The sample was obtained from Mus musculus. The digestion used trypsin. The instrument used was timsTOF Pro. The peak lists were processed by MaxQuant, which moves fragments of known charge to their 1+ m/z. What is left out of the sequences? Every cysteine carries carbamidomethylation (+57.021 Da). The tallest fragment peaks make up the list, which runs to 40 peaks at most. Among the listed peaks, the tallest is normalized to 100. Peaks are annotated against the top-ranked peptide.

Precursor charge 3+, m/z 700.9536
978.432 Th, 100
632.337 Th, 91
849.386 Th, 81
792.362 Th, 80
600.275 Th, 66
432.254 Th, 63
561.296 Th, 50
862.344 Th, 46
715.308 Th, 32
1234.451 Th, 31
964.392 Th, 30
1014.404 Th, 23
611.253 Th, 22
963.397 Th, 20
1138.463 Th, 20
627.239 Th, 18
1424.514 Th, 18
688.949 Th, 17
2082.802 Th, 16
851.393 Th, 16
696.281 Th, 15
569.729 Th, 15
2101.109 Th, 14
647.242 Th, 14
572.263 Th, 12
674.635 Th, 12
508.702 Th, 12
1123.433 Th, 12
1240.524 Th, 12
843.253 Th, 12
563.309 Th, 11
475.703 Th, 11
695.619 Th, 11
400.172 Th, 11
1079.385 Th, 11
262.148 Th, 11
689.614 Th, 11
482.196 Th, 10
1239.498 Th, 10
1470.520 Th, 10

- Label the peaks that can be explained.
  {"262.148": "y2 +SR", "432.254": "y4 +AV", "561.296": "y5 +E", "632.337": "y6 +A", "792.362": "y7 +C", "849.386": "y8 +G", "978.432": "y9 +E", "1138.463": "y10 +C", "569.729": "y10++", "1239.498": "y11 +T", "600.275": "b5", "715.308": "b6 +D", "862.344": "b7 +M[+15.9949]", "963.397": "b8 +T", "482.196": "b8++", "1123.433": "b9 +C", "611.253": "y11-H2O++", "1234.451": "b10-H2O"}

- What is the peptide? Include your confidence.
  HEFSVDM[+15.9949]TCEGCAEAVSR
Match confidence: firm, 99%

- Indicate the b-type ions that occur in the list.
  b5, b6, b7, b8 and b9.

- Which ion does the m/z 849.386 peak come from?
  At m/z 849.386: y8, corresponding to the last 8 residues (GCAEAVSR), charge 1+.

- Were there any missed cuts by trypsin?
  Count: 0.